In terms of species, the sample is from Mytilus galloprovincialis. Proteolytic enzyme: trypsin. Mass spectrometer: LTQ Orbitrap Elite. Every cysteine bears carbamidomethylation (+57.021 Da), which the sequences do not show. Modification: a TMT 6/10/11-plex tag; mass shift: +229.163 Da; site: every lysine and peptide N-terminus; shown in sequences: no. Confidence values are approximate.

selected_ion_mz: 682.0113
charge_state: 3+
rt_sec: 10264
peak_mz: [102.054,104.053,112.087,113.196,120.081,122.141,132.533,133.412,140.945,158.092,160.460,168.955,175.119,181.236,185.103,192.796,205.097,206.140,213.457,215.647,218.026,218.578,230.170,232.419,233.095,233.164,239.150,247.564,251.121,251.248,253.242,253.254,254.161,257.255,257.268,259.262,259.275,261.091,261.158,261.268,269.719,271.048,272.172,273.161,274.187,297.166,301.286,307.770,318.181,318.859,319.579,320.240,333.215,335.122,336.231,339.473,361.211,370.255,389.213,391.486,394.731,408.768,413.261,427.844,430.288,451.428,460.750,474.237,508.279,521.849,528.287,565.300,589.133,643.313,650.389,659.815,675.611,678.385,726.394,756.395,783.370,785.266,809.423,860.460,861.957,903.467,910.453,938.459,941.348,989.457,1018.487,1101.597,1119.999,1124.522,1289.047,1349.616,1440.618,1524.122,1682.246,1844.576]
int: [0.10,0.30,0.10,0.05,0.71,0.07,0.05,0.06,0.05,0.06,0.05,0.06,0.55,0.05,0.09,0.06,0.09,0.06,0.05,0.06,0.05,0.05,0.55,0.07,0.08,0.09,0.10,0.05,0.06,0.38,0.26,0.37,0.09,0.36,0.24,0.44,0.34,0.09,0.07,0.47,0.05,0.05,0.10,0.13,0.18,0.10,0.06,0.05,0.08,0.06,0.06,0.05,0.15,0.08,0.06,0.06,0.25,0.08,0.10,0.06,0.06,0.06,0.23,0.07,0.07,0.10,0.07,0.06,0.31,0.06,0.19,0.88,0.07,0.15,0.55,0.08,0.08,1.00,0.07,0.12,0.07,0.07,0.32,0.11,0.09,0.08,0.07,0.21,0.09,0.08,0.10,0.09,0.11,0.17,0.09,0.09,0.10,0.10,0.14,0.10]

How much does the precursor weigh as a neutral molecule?
2043.012 Da. Working: subtract the proton mass 1.00728 from the m/z, then multiply by 3.

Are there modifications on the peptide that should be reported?
No modification to report.

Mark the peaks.
y1	175.119
y3	430.288
y3++	215.647
y4++	273.161
y7++	460.750
b1	361.211
b2	508.279
b3	565.300
b4	678.385
b5	809.423
b6	938.459
b8	1124.522
y1-NH3	158.092
y3-NH3	413.261
y4-NH3	528.287
y5-NH3	643.313
y6-NH3	756.395
y7-NH3	903.467
y8-NH3	1018.487
y11-NH3	1349.616
a1	333.215
a4	650.389
internal FG	205.097
internal ME-CO	233.095
internal FL-CO	233.164
internal ME	261.091
internal FL	261.158
internal FGL	318.181
imm. E	102.054
imm. M	104.053
imm. R-NH3	112.087
imm. F	120.081
whole tag	230.170

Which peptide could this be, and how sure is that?
  MFGLMEADFLDDVRR | near certain, 99%

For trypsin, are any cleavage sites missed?
1 skipped, after R14.

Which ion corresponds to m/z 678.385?
The ion at m/z 678.385 is b4, corresponding to the first 4 residues (MFGL), charge 1+.